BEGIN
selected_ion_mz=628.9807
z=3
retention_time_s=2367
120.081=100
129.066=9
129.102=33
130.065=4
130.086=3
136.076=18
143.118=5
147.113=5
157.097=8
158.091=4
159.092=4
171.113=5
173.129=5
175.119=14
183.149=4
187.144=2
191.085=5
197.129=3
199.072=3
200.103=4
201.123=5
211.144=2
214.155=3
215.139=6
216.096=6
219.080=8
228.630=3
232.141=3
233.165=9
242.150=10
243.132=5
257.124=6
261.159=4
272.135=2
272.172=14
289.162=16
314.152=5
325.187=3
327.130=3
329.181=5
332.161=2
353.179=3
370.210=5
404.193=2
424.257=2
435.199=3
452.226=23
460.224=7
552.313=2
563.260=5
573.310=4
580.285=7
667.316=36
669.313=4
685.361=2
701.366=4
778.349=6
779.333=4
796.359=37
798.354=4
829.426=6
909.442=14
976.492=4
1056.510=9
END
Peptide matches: {"MSIQLGAQFLESQYGGR": "99%"}
Monoisotopic mass: 1883.9200 Da; Mass error: +0.2 ppm; Cleavages seen: 14 of 16; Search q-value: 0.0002; Observed mass: 1883.920 Da; Residues the ladder does not order: M1-S2, G6-A7
Labelled peaks:
120.081	imm(F)
796.359	y7
667.316	y6
452.226	y4
136.076	imm(Y)
289.162	y3
909.442	y8
175.119	y1
242.150	int(IQ)
1056.510	y9
129.066	int(GA)
233.165	int(FL-CO)
219.080	b2
580.285	y5
460.224	b4
778.349	y7-H2O
829.426	b8
257.124	int(GAQ)
215.139	int(LE-CO)
216.096	int(SQ)
314.152	b3-H2O
191.085	a2
243.132	int(LE)
143.118	int(LG-CO)
329.181	int(SIQ)
201.123	int(SI)
173.129	int(SI-CO)
563.260	y5-NH3
370.210	int(QLGA)
171.113	int(LG)
158.091	y1-NH3
573.310	b5
779.333	y7-NH3
701.366	b7
200.103	int(AQ)
261.159	int(FL)
976.492	b9
435.199	y4-NH3
214.155	int(IQ-CO)
232.141	y2
272.135	y3-NH3
332.161	b3
404.193	int(GAQF)

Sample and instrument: Enzymatic digestion was performed using trypsin. Fragmentation was carried out by HCD, with Q Exactive HF as the instrument.